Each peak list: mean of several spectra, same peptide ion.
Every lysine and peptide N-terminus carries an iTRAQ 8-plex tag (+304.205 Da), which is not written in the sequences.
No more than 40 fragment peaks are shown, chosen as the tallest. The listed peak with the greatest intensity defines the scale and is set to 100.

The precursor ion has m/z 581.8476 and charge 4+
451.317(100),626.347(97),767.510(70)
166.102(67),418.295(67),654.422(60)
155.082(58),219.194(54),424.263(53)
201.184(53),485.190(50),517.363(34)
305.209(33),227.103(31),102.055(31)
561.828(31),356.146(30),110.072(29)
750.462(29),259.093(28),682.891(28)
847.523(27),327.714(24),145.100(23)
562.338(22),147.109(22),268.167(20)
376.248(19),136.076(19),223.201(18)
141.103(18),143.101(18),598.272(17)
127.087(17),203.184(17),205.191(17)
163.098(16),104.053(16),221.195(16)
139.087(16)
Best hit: LVHIPEEELLPGLEK (prob. 99%)
Modified residues: only the fixed ones
Formula: C93[13C]14H178N24[15N]2O30
Calculated monoisotopic mass: 2323.3613 Da
Cleavages seen: 10 of 14
Species: Escherichia coli
Annotation:
451.317 y1+
750.462 y4+
847.523 y5+
424.263 y5++
418.295 b1+
517.363 b2+
654.422 b3+
327.714 b3++
767.510 b4+
561.828 b7++
626.347 b8++
682.891 b9++
127.087 internal PG-CO
155.082 internal PG
227.103 internal PE
259.093 internal EE
268.167 internal LPG
356.146 internal PEE
485.190 internal PEEE
598.272 internal PEEEL
102.055 immonium E
110.072 immonium H
305.209 intact tag
562.338 b7++ 13C

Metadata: Sample origin: Escherichia coli. Fragmentation = HCD.